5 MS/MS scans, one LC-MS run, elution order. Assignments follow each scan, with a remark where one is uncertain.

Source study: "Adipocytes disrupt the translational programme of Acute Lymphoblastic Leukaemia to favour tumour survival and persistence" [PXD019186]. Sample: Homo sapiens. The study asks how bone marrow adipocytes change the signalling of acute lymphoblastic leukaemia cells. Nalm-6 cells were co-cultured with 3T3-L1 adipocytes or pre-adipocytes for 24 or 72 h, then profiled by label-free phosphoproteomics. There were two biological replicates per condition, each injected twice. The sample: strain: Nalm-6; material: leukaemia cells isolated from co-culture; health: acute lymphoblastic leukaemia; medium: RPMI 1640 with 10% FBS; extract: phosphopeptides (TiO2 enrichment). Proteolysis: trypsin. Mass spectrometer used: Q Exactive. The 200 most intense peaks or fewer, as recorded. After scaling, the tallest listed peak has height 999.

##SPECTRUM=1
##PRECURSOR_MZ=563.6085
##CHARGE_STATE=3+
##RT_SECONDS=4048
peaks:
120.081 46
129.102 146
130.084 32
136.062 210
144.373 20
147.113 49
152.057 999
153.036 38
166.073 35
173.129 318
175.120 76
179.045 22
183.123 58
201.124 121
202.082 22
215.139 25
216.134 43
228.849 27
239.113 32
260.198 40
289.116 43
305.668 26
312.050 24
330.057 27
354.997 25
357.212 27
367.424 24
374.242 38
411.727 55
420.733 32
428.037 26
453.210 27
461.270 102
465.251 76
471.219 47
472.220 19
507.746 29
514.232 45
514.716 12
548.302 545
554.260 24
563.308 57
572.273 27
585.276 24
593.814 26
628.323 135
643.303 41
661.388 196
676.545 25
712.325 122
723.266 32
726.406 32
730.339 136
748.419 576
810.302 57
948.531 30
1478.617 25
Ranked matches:
  SKS[+79.9663]DATASISLSSNLK (0.90)
  SKSDAT[+79.9663]ASISLSSNLK (0.05)
Calculated monoisotopic mass: 1687.8030 Da; Precursor error: +0.4 ppm; Explained intensity: 43%; Source protein: Phosphatidylinositol 4-kinase beta (PI4KB, Q9UBF8); Species: Homo sapiens; Residues the ladder does not order: S1-K2, S3-A7, S8-I9
Annotation for the leading candidate: y1 (147.113) | y2 (260.198) | y3 (374.242) | y4 (461.270) | y5 (548.302) | y6 (661.388) | y7 (748.419) | y9 (948.531) | b2 (216.134) | b10(2+) (514.716) | y1-H2O (129.102) | y1-NH3 (130.084) | y3-NH3 (357.212) | b5-H3PO4 (471.219) | b6-H3PO4 (572.273) | b7-H3PO4 (643.303) | b7-H2O (723.266) | b8-H3PO4 (730.339) | b8-H2O (810.302) | int(SSN) (289.116) | b5-H3PO4 isotope (472.220)

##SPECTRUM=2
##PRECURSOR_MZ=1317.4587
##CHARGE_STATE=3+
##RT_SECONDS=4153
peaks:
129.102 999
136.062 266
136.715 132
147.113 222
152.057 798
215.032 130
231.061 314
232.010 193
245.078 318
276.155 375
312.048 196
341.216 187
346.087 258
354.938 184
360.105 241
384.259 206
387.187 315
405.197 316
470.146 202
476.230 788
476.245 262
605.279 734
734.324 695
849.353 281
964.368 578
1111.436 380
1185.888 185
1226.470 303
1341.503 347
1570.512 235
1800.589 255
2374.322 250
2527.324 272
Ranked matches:
  VKLAADEDDDDDDEEDDDEDDDDDDFDDEEAEEK (0.90)
Calculated monoisotopic mass: 3949.3584 Da; Precursor error: -1.1 ppm; Explained intensity: 67%; Source protein: Nucleophosmin (NPM1, P06748); Species: Homo sapiens; Residues the ladder does not order: V1-D23
Annotation: y1 (147.113) | y2 (276.155) | y3 (405.197) | y4 (476.230) | y5 (605.279) | y6 (734.324) | y7 (849.353) | y8 (964.368) | y9 (1111.436) | y10 (1226.470) | y11 (1341.503) | y1-H2O (129.102) | y3-H2O (387.187) | int(DD) (231.061) | int(DE) (245.078) | int(DDD) (346.087) | int(DED) (360.105) | int(KLAA) (384.259)

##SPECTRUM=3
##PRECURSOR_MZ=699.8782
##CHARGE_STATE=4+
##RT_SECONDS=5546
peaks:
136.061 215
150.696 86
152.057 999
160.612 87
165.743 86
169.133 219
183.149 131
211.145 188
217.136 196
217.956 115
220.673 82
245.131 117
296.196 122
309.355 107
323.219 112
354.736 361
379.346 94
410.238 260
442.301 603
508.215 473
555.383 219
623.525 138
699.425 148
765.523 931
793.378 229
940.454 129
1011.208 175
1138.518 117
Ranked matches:
  EGSTQQLQTTS[+79.9663]PKPLVQQPILPVVK (0.35)
  EGS[+79.9663]TQQLQTTSPKPLVQQPILPVVK (0.10)
  EGSTQQLQTT[+79.9663]SPKPLVQQPILPVVK (0.05)
  EGSTQQLQT[+79.9663]TSPKPLVQQPILPVVK (0.05)
Annotation for the leading candidate: y4 (442.301) | y5 (555.383) | y7 (765.523) | int(PVV) (296.196)

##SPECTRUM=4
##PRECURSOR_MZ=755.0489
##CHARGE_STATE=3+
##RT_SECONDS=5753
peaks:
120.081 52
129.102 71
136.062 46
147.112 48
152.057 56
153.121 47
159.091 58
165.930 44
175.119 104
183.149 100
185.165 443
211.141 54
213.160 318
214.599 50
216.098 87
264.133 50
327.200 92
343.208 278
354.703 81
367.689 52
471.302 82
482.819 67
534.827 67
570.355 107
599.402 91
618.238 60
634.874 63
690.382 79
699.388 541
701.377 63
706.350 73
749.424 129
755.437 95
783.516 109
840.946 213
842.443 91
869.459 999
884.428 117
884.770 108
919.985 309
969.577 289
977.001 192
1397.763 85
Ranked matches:
  VLNTGS[+79.9663]DVEEAVADALKKPAR (0.99)
Calculated monoisotopic mass: 2262.1257 Da; Precursor error: -0.4 ppm; Explained intensity: 74%; Source protein: CLIP-associating protein 2 (CLASP2, O75122); Species: Homo sapiens; Residues the ladder does not order: V1-L2, T4-V8, A13-D14, A15-L16, P19-A20
Annotation: y1 (175.119) | y3 (343.208) | y4 (471.302) | y5 (599.402) | y7 (783.516) | y9 (969.577) | y10(2+) (534.827) | y11(2+) (570.355) | y12(2+) (634.874) | y13 (1397.763) | y13(2+) (699.388) | b2 (213.160) | b3 (327.200) | y13-H2O(2+) (690.382) | y16-H3PO4(2+) (840.946) | y17-H3PO4(2+) (869.459) | y18-H3PO4(2+) (919.985) | y19-H3PO4(2+) (977.001) | a2 (185.165) | int(NT) (216.098)

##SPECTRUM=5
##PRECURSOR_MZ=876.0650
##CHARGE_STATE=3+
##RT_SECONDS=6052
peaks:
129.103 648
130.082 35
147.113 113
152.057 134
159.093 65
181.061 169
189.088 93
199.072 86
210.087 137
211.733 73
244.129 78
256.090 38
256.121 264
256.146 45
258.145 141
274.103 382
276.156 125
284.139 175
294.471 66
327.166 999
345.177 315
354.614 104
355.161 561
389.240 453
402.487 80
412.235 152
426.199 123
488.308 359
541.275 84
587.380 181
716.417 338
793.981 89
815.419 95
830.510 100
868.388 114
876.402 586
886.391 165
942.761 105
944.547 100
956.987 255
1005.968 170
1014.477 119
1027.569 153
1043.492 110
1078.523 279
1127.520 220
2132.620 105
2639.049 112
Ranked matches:
  ESGVAGDPWKEETDT[+79.9663]DLEVVLEK (0.90)
  ESGVAGDPWKEET[+79.9663]DTDLEVVLEK (0.10)
Calculated monoisotopic mass: 2625.1735 Da; Precursor error: -0.1 ppm; Explained intensity: 57%; Source protein: Lysine-rich nucleolar protein 1 (KNOP1, Q1ED39); Species: Homo sapiens; Residues the ladder does not order: E1-G3, A5-D7, P8-L17
Annotation for the leading candidate: y1 (147.113) | y2 (276.156) | y3 (389.240) | y4 (488.308) | y5 (587.380) | y6 (716.417) | y16(2+) (1005.968) | y19(2+) (1127.520) | b3 (274.103) | y1-H2O (129.103) | y2-H2O (258.145) | y9-H3PO4 (1027.569) | y14-H3PO4(2+) (815.419) | y16-H3PO4(2+) (956.987) | y19-H3PO4(2+) (1078.523) | b2-H2O (199.072) | b3-H2O (256.090) | b4-H2O (355.161) | b5-H2O (426.199) | a2 (189.088) | int(SGV) (244.129) | int(PW-CO) (256.146) | int(PW) (284.139) | int(PWK) (412.235) | int(PWKE) (541.275) | W immonium (159.093)